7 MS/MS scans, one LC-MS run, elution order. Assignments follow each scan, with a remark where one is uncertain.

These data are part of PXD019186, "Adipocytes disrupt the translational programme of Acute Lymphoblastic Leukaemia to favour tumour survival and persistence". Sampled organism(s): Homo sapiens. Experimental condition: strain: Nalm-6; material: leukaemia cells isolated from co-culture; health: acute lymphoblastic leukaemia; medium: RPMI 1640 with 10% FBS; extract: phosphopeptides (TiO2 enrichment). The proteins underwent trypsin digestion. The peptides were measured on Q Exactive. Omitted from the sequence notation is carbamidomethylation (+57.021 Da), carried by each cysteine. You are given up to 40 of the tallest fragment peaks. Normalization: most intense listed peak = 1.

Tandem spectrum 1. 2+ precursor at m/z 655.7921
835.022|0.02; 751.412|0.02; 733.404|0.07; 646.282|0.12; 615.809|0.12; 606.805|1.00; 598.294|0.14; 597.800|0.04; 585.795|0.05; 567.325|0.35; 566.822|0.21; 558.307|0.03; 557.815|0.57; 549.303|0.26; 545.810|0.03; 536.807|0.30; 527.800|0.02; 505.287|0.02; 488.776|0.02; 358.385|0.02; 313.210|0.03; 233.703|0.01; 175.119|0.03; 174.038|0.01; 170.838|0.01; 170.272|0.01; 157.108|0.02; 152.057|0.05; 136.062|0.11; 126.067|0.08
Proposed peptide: RRS[+79.9663]PS[+79.9663]PPPTR (confidence 0.90)
Modifications: phosphorylation on S3 and phosphorylation on S5
Error: +0.2 ppm
Protein's organism: Homo sapiens
Fragment annotation:
y1-H2O+ 157.108
y1+ 175.119
b2+ 313.210
y5+ 567.325
parent-H3PO4++ 606.805
b5-H3PO4+ 646.282
y7-H3PO4+ 733.404

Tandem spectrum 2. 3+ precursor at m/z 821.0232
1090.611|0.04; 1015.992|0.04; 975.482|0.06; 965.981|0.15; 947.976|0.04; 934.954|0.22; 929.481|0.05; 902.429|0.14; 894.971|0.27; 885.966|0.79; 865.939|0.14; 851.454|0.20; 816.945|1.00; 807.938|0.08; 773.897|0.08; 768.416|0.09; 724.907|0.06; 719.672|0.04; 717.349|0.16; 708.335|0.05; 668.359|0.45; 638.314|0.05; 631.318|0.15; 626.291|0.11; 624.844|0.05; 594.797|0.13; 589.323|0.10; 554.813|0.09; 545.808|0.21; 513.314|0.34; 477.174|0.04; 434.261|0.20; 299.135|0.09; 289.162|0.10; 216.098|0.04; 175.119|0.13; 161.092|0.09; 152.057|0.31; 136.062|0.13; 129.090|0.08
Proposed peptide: TSQCSS[+79.9663]PSLSASPGS[+79.9663]PTRPQIR (confidence 0.75); or TSQCS[+79.9663]SPSLSASPGS[+79.9663]PTRPQIR (confidence 0.10)
Same sequence; the site is what is uncertain.
Protein's organism: Homo sapiens
Fragment annotation for the leading candidate:
a2+ 161.092
y1+ 175.119
int SQ 216.098
b3-H2O+ 299.135
y7++ 434.261
b4+ 477.174
y4+ 513.314
y10-H3PO4++ 545.808
y11-H3PO4++ 589.323
y10++ 594.797
y12-H3PO4++ 624.844
y11++ 638.314
y13-H3PO4++ 668.359
y13++ 717.349
y14-H3PO4++ 724.907
y15-H3PO4++ 768.416
y14++ 773.897
y16-H3PO4++ 816.945
y16++ 865.939
y10-H3PO4+ 1090.611

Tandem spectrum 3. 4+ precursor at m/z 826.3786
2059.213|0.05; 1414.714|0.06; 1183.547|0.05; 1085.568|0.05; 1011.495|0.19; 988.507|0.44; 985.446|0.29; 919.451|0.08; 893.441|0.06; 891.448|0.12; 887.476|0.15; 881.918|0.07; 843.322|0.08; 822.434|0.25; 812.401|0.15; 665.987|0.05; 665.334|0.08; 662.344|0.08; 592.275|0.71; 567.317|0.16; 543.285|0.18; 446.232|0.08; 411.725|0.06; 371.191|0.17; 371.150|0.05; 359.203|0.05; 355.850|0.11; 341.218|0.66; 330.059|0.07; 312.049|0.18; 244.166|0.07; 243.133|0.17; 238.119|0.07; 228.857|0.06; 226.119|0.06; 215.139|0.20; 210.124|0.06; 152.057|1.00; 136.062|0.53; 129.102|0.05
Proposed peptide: LEQPEEDKYS[+79.9663]KPTAPAPSAPPS[+79.9663]PSAPEPPK (confidence 0.40); or LEQPEEDKYSKPT[+79.9663]APAPSAPPS[+79.9663]PSAPEPPK (confidence 0.35); or LEQPEEDKYSKPTAPAPS[+79.9663]APPS[+79.9663]PSAPEPPK (confidence 0.15)
Same sequence; the site is what is uncertain.
Protein's organism: Homo sapiens
Fragment annotation for the leading candidate:
y1-H2O+ 129.102
a2+ 215.139
int QP 226.119
b2+ 243.133
y2+ 244.166
y3+ 341.218
b3+ 371.191
y8++ 411.725
y9-H3PO4++ 446.232
y11-H3PO4++ 543.285
y5+ 567.317
y11++ 592.275
y8+ 822.434
y9-H3PO4+ 891.448
y10-H3PO4+ 988.507
b19-H3PO4++ 1011.495
y11-H3PO4+ 1085.568
y11+ 1183.547

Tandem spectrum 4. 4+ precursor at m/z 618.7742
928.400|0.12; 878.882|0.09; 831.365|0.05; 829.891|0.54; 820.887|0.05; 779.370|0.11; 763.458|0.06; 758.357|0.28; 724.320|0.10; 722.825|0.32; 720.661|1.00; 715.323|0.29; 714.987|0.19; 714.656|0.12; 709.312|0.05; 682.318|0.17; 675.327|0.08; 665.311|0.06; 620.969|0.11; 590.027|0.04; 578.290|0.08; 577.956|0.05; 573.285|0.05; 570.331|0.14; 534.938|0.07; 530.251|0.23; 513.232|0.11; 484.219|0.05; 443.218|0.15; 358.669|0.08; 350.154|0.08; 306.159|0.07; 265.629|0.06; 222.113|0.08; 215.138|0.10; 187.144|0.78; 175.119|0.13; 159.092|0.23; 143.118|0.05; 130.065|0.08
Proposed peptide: TLDS[+79.9663]DEERPRPAPPDWSHMR (confidence 0.90); or T[+79.9663]LDSDEERPRPAPPDWSHMR (confidence 0.10)
Same sequence; the site is what is uncertain.
Modifications: phosphorylation on S4
Error: -0.5 ppm
Protein's organism: Homo sapiens
Fragment annotation for the leading candidate:
W immonium 159.092
y1+ 175.119
a2+ 187.144
b2+ 215.138
y3++ 222.113
y4++ 265.629
y2+ 306.159
y5-NH3++ 350.154
y5++ 358.669
y3+ 443.218
y8++ 513.232
y4+ 530.251
y13+++ 534.938
y14+++ 577.956
y14+++ isotope 578.290
y15+++ 620.969
y11++ 675.327
b12++ 724.320
b15-H3PO4++ 829.891
y6+ 831.365
b15++ 878.882
y7+ 928.400

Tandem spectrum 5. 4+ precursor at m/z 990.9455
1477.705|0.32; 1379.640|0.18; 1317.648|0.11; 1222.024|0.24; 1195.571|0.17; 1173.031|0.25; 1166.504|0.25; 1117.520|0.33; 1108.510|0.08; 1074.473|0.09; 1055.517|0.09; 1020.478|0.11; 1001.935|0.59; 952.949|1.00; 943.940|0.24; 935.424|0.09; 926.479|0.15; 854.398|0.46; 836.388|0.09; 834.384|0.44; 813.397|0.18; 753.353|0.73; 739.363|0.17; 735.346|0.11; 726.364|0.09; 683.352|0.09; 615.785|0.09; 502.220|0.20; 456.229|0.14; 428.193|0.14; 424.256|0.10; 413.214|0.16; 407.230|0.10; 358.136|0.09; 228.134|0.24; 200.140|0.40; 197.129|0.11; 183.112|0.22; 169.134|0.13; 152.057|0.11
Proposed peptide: QVPVMQGTGM[+15.9949]QGASIQGGSQPGGFS[+79.9663]PGQNQVTPQDHEK (confidence 0.75); or QVPVM[+15.9949]QGTGMQGASIQGGSQPGGFS[+79.9663]PGQNQVTPQDHEK (confidence 0.15)
Same sequence; the site is what is uncertain.
Protein's organism: Homo sapiens
Fragment annotation for the leading candidate:
int VP-CO 169.134
int VP 197.129
a2+ 200.140
b2+ 228.134
b4-NH3+ 407.230
y3+ 413.214
b4+ 424.256
int PVMQ 456.229
b6+ 683.352
y6-H2O+ 735.346
y13++ 739.363
y6+ 753.353
y7-H2O+ 836.388
y7+ 854.398
y18-H3PO4++ 952.949
y18++ 1001.935
y31+++ 1074.473
y22-H3PO4++ 1117.520
y22++ 1166.504
y10+ 1195.571
y23-NH3++ 1222.024
y13+ 1477.705

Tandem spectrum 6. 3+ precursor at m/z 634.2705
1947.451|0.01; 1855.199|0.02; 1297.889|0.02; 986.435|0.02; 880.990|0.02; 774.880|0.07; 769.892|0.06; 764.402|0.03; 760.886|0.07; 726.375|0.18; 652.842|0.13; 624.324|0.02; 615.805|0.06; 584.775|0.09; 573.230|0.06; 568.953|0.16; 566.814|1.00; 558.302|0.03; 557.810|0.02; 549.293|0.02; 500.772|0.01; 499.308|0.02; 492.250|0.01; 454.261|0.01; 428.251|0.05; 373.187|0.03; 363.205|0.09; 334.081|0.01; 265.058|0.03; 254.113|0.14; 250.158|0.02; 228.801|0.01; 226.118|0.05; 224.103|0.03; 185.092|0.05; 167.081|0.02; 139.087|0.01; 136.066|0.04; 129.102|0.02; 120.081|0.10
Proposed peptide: S[+79.9663]PSFGDPQLS[+79.9663]PEARPR (confidence 0.98)
Modifications: phosphorylation on S1 and phosphorylation on S10
Error: -1.1 ppm
Protein's organism: Homo sapiens
Fragment annotation:
F immonium 120.081
b2-H3PO4+ 167.081
int PS 185.092
int PQ 226.118
y4++ 250.158
b3-H3PO4+ 254.113
b2+ 265.058
b3-H2O+ 334.081
y6++ 363.205
y8-H3PO4++ 454.261
y4+ 499.308
y10-H3PO4++ 566.814
b6-H3PO4+ 573.230
y10++ 615.805
y11-H3PO4++ 624.324
y12-H3PO4++ 652.842
y13-H3PO4++ 726.375
y14-H3PO4++ 769.892

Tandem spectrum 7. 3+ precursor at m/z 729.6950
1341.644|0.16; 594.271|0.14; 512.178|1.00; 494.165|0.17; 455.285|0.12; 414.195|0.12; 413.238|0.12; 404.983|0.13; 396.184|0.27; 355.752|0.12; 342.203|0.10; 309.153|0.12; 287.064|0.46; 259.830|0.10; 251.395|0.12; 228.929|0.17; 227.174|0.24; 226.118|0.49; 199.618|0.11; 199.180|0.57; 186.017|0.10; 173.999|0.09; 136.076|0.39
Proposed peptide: IIEVAPQVATQNVNPTPGAT[+79.9663]S (confidence 0.35); or IIEVAPQVATQNVNPTPGATS[+79.9663] (confidence 0.25)
Same sequence; the site is what is uncertain.
Fragment annotation for the leading candidate:
a2+ 199.180
int PQ 226.118
b2+ 227.174
y2+ 287.064
int IEV 342.203
int IEVA 413.238
y5-H3PO4+ 414.195
b4+ 455.285
y5-H2O+ 494.165
y5+ 512.178